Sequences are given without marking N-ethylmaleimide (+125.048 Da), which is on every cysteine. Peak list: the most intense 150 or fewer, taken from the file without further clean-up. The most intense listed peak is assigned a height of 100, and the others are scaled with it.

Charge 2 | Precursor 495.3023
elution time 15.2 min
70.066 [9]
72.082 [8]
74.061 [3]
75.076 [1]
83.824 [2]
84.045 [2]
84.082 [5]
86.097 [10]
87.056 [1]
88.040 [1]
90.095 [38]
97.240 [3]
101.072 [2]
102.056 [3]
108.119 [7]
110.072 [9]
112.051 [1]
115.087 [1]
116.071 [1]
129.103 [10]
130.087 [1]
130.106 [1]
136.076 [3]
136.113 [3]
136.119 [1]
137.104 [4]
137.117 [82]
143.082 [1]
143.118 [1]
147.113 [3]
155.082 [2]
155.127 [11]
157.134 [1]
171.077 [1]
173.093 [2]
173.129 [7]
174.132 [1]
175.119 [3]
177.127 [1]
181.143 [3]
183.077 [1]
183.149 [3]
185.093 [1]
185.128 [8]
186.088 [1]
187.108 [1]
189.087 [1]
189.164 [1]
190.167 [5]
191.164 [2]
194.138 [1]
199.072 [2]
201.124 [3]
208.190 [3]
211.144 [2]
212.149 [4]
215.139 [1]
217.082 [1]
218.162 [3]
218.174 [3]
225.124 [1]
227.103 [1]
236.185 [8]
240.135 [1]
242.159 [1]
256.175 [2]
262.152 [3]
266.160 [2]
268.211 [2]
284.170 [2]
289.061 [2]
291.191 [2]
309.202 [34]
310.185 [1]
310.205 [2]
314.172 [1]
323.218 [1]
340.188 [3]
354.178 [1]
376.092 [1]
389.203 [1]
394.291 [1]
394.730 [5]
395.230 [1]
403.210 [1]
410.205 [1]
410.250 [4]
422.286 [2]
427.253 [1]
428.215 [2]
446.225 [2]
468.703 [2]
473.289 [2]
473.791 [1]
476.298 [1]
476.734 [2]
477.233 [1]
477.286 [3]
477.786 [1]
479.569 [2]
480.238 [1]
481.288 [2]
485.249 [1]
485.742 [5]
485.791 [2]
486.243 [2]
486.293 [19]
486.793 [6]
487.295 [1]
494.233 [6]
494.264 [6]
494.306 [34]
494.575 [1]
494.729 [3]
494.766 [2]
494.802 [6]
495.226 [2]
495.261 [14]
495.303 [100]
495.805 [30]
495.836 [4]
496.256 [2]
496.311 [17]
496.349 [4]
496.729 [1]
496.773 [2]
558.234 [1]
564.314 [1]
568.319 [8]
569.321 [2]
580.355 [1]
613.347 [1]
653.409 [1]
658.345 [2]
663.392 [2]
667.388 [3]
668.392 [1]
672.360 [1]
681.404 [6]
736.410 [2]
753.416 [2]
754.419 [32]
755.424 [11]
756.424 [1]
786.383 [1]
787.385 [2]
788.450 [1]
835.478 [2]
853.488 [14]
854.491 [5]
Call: K[Label:13C(6)15N(2)]VSVSATPGK[Label:13C(6)15N(2)], high
Mass error: +1.3 ppm
Matched intensity: 57%
Cleavages seen: 9 of 9
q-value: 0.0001
Precursor neutral mass: 988.590 Da
Order taken from the database: none
Ion assignments:
- immonium P, 70.066
- immonium V, 72.082
- immonium T, 74.061
- y1-H2O, 137.117
- y1, 155.127
- y2-H2O, 194.138
- a2, 208.190
- y2, 212.149
- b2-H2O, 218.174
- b2, 236.185
- y3-H2O, 291.191
- y3, 309.202
- y3 13C, 310.205
- b3, 323.218
- a4, 394.291
- y4, 410.250
- b4, 422.286
- y5, 481.288
- p-H2O^2, 486.293
- p-H2O^2 13C, 486.793
- p-H2O^2 13C2, 487.295
- p^2, 495.303
- p^2 13C, 495.805
- p^2 13C2, 496.311
- y6, 568.319
- y6 13C, 569.321
- b6, 580.355
- a7, 653.409
- b7-H2O, 663.392
- y7, 667.388
- y7 13C, 668.392
- b7, 681.404
- y8-H2O, 736.410
- y8, 754.419
- y8 13C, 755.424
- y8 13C2, 756.424
- b9, 835.478
- y9, 853.488
- y9 13C, 854.491

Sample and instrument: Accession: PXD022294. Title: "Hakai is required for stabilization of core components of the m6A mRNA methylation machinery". The biological source of the sample is Drosophila melanogaster. Sample conditions: strain: S2R+; material: cells; silac mix: Hakai knockdown (heavy) vs lacZ control knockdown (light), forward. Protease used: trypsin. Fragment spectra were generated by HCD and measured on Q Exactive Plus.